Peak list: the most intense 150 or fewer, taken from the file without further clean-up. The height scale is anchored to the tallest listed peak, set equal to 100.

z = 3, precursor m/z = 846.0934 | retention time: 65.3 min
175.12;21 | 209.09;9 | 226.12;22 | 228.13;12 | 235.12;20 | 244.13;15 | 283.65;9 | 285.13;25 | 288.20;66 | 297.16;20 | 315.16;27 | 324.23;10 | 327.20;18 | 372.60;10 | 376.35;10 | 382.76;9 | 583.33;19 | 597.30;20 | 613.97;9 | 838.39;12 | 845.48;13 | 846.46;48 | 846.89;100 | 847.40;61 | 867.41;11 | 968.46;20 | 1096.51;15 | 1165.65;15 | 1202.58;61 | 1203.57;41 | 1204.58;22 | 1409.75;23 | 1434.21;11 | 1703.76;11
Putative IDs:
- DKAVGVINSYTSVPHTFTSEDIR: 0.90
Molecular formula: C111H174N30O38
Calculated monoisotopic mass: 2535.2605 Da
Precursor mass error: -0.9 ppm
Share of listed intensity explained: 38%
Bonds covered: 7 of 22
Precursor neutral mass: 2535.258 Da
Residues whose order the peaks leave open: D1-K2, V4-V13, P14-H15, F17-D21
Fragment matches: 175.12 [y1]; 288.20 [y2]; 867.41 [y7]; 968.46 [y8]; 1202.58 [y10]; 244.13 [b2]; 315.16 [b3]; 226.12 [b2-H2O]; 297.16 [b3-H2O]; 228.13 [int. IN]; 235.12 [int. PH]; 327.20 [int. VIN]

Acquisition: The sample analysed here came from Nitrospira moscoviensis. The sample: run type: fraction series; strain: M-1; genome: NZ_CP011801.1; material: cells; medium: NOB mineral salts medium with nitrite; setting: membrane bioreactor, steady state; extract: soluble protein fraction, high pH reversed-phase fractionated; fraction: high pH fraction 8. The enzyme used for digestion was trypsin. MS/MS acquired on Q Exactive.